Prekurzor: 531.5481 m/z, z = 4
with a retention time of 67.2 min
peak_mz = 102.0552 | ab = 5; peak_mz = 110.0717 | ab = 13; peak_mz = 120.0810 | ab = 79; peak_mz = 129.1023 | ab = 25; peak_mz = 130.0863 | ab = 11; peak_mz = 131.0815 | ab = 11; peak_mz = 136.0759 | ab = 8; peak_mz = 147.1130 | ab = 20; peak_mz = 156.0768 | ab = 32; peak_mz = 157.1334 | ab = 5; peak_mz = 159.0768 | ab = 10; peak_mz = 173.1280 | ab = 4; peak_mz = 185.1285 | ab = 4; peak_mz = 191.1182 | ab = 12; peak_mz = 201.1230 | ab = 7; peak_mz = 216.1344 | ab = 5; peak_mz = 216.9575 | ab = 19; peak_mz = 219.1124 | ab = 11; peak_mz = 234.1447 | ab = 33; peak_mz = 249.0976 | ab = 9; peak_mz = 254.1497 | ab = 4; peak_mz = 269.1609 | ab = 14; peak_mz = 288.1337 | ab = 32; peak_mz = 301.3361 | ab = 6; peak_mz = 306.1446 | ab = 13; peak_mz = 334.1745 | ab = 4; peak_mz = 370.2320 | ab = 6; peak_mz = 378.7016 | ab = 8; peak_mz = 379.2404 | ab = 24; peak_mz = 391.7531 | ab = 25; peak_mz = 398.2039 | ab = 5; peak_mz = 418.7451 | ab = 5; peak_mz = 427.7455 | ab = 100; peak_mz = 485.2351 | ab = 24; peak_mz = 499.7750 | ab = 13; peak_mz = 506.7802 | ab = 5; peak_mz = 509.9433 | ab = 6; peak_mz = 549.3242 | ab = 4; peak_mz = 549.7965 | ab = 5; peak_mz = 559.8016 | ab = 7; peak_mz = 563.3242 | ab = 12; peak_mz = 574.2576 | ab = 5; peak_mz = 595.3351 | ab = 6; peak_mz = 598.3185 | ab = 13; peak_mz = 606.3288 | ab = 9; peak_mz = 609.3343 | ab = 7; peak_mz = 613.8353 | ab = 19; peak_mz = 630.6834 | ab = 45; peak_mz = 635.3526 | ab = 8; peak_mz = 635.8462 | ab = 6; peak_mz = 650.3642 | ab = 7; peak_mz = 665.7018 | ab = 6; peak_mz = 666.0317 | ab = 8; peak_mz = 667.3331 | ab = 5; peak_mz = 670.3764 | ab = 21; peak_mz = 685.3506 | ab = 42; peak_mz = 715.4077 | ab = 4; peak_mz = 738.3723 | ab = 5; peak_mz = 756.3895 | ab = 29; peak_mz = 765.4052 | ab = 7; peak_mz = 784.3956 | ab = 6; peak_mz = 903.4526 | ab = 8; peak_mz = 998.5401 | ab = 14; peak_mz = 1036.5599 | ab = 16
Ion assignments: 147.1130 = y1 | 234.1447 = y2 | 715.4077 = y6 | 998.5401 = y8 | 499.7750 = y8^2+ | 635.3526 = y11^2+ | 185.1285 = b2 | 370.2320 = b6^2+ | 427.7455 = b7^2+ | 506.7802 = b9^2+ | 563.3242 = b10^2+ | 630.6834 = b16^3+ | 129.1023 = y1-18 | 130.0863 = y1-17 | 216.1344 = y2-18 | 418.7451 = b7-18^2+ | 157.1334 = a2 | 765.4052 = internal-PWLRPD | 102.0552 = immonium E
Candidates, best first:
- LAELRRN(deam)GTLPWLRPDSK, 0.90
Molecular formula: C94H155N29O27; Monoisotopic mass: 2122.1647 Da; Mass error: -0.7 ppm; Share of listed intensity explained: 35%; Bonds covered: 8 of 17; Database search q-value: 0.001; Organism: Mus musculus; Residues whose order the peaks leave open: L1-A2, E3-R6, G8-T9, P11-W12, L13-D16

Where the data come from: Sample from Mus musculus. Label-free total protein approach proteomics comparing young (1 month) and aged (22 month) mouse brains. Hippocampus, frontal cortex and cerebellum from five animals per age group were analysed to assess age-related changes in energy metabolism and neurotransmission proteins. Conditions of this sample: strain: C57BL/10J; extract: SDS lysate, MED FASP LysC and trypsin digest. Peptides were generated by digestion with trypsin. Setup: Q Exactive HF, HCD.